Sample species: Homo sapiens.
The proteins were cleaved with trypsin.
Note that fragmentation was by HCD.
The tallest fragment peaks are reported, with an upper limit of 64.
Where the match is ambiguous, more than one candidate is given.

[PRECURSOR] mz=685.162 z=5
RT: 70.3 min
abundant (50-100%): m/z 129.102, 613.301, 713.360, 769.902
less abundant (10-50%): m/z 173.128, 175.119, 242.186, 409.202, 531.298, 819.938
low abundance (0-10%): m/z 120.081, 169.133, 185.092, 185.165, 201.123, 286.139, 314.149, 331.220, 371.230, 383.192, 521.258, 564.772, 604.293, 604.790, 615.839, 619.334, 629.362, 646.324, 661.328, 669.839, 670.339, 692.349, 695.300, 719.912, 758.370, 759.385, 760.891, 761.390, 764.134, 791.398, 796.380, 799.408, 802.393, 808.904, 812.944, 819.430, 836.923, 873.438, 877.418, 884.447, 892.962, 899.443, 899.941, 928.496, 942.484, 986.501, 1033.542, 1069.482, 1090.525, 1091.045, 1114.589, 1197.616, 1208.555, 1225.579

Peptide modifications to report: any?
Yes, list carbamidomethylation on C16.

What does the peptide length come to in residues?
Residues: 30.

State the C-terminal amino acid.
R, that is, arginine.

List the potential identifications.
LKETSENALKKPVADC[+57.0215]VISIPSFFTDAERR
How sure: very strong, 99%

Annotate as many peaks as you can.
y1 +R at 175.119; y2 +R at 331.220; y4 +AE at 531.298; y5 +D at 646.324; y8++ +FFT at 521.258; y9++ +S at 564.772; y10 +P at 1225.579; y10++ at 613.301; y10+++ at 409.202; y11++ +I at 669.839; y12++ +S at 713.360; y13++ +I at 769.902; y14++ +V at 819.430; y15++ +C[+57.0215] at 899.443; y19++ at 1090.525; b2 +LK at 242.186; b3 +E at 371.230; b7 at 802.393; b8 +A at 873.438; b9 +L at 986.501; b10 +K at 1114.589; b13++ +KPV at 719.912; b15++ +AD at 812.944; b16++ +C[+57.0215] at 892.962; b17++ +V at 942.484; y7-NH3 at 877.418; y10-NH3 at 1208.555; y10-H2O++ at 604.293; y10-NH3++ at 604.790; y11-NH3++ at 661.328; y13-H2O++ at 760.891; y13-NH3++ at 761.390; b6-H2O at 670.339; b16-NH3++ at 884.447; b19-H2O++ at 1033.542; internal IS-CO at 173.128; internal PS at 185.092; internal IS at 201.123; internal VAD at 286.139; internal PVAD at 383.192; internal PSFFTD at 695.300; immonium F at 120.081; y15++ 13C at 899.941

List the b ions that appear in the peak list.
b2, b3, b7, b8, b9, b10, b13, b15, b16 and b17.